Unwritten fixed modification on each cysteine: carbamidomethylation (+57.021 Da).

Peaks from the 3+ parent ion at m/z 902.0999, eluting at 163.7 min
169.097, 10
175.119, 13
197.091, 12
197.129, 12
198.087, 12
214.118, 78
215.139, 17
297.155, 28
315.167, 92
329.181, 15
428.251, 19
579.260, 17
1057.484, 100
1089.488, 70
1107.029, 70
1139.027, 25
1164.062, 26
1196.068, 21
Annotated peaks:
y1 175.119
y4 579.260
y20^2+ 1089.488
y21^2+ 1139.027
b2 214.118
b3 315.167
b4 428.251
y21-CH4SO^2+ 1107.029
b2-NH3 197.091
b3-H2O 297.155
int. TL-H2O 197.129
int. TL 215.139
int. NTL 329.181
Peptide: VNTLVGSALEAVRGEQAEADDEQM(+15.99)R
Match probability: 90%
Also possible: n/a
Chemical formula: C109H182N34O44S | Calculated mass: 2703.2770 Da | Precursor error: +0.3 ppm | Matched intensity: 73% | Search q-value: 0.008 | Neutral mass: 2703.278 Da | Residues whose order the peaks leave open: V1-N2, G6-D21, E22-M24

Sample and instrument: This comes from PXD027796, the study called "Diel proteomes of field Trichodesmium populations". Sample conditions: organism: Trichodesmium; material: colonies of mixed morphology; setting: open ocean surface, subtropical Atlantic; extract: SDS protein extract, tryptic digest. The sample was digested using trypsin. Spectrometer: Q Exactive HF.